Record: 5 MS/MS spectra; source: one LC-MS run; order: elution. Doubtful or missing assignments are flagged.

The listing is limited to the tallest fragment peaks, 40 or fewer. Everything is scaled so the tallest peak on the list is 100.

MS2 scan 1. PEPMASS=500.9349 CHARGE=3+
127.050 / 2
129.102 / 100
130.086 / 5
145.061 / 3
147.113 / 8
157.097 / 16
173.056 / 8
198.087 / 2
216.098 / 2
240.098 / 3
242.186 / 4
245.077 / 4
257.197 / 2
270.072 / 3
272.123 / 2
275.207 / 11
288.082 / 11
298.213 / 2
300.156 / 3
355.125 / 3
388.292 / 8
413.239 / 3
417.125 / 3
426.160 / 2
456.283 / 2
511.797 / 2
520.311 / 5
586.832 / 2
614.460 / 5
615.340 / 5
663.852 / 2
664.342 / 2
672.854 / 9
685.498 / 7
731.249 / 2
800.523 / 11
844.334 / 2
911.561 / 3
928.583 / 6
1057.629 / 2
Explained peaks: y1 +K at 147.113 | y2 +K at 275.207 | y3 +L at 388.292 | y5 +IL at 614.460 | y6 +A at 685.498 | y7 +D at 800.523 | y8 +Q at 928.583 | y9 +E at 1057.629 | y10++ +D at 586.832 | y11++ +G at 615.340 | y12++ +N[+0.9840] at 672.854 | b2 +GV at 157.097 | b3 +N[+0.9840] at 272.123 | y1-NH3 at 130.086 | y2-H2O at 257.197 | y8-NH3 at 911.561 | y8-NH3++ at 456.283 | y9-H2O++ at 520.311 | y12-H2O++ at 663.852 | y12-NH3++ at 664.342 | b5-H2O at 426.160 | a2 at 129.102 | int(N[+0.9840]G-CO) at 145.061 | int(N[+0.9840]G) at 173.056 | int(LK) at 242.186 | int(DE) at 245.077 | int(N[+0.9840]GD) at 288.082 | int(AIL) at 298.213 | int(DAI) at 300.156 | int(DAIL) at 413.239 | int(N[+0.9840]GDE) at 417.125
Call: GVN[+0.9840]GDEQDAILLKK
Conf.: 0.99
Bonds covered: 11 of 13; Protein: N-alpha-acetyltransferase NAT5 (NAT5, Q08689)

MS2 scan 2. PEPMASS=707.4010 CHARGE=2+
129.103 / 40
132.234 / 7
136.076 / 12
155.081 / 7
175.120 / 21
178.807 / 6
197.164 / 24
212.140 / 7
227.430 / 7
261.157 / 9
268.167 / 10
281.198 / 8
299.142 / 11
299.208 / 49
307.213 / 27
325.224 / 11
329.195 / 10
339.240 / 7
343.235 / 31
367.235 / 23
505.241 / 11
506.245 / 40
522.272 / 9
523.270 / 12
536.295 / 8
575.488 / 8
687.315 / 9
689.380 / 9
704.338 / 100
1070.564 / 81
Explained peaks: y2 +NK at 261.157 | y7 at 704.338 | y11 at 1070.564 | b3 +KTI at 343.235 | y1-H2O at 129.103 | y7-NH3 at 687.315 | b2-H2O at 212.140 | b3-H2O at 325.224 | int(PG) at 155.081 | int(IPG) at 268.167 | int(PGLV) at 367.235
Call: KTIPGLVPGMSANK as its M+1 isotope
Conf.: 0.60

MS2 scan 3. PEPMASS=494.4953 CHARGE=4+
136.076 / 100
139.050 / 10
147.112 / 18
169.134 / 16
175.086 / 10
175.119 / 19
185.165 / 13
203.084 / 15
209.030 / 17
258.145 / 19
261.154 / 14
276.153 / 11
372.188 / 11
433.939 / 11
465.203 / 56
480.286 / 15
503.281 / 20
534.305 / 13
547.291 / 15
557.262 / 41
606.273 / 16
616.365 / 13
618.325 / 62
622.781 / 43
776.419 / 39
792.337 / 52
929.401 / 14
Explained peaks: y1 +K at 147.112 | y2 +E at 276.153 | y6 at 606.273 | y8 +GE at 792.337 | y9 +H at 929.401 | y9++ at 465.203 | y11++ +AL at 557.262 | y12++ +M at 622.781 | b5 at 547.291 | b6 +A at 618.325 | y2-H2O at 258.145 | int(MA) at 203.084
Call: KFDVGALMALHGEGSGEEK
Conf.: 0.99
Bonds covered: 9 of 18; Termini: one end was not made by the enzyme

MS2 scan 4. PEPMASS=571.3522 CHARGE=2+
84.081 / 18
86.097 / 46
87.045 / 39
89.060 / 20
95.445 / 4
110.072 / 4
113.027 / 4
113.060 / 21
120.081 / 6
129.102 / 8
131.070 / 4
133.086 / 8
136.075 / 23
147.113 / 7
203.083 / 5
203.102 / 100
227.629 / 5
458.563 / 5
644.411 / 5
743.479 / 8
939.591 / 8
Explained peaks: y2 +PS at 203.102 | b6 at 644.411 | b7 +V at 743.479 | b9 +PV at 939.591 | Imm-K-NH3 at 84.081 | Imm-L/I at 86.097 | Imm-F at 120.081
Call: KALAIFVPVPS
Conf.: 0.70

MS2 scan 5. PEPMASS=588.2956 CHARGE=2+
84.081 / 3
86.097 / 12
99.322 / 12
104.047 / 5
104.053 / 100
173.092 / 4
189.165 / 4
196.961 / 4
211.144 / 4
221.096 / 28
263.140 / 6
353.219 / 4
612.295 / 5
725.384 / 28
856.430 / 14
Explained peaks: y2 +MA at 221.096 | b2 +LP at 211.144 | b4 +AA at 353.219 | b8 at 725.384 | b9 +M at 856.430 | Imm-L/I at 86.097 | Imm-M at 104.053
Call: LPAASLGDMVMA
Conf.: 0.85
Bonds covered: 5 of 11; Protein: Large ribosomal subunit protein uL14A (RPL23A, P0CX41); Termini: one end was not made by the enzyme

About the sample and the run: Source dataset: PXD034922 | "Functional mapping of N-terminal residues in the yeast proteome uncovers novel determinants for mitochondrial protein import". organism=Saccharomyces cerevisiae. Experimental condition: strain: BY4741; material: cells; genotype: ARD1-protein A tagged; treatment: bait Ard1p (NatA); extract: IgG affinity purification of translating ribosomes (sel-TRAP). Digestion of the proteins employed trypsin. Peptides were fragmented with HCD and the spectra were recorded on Q Exactive.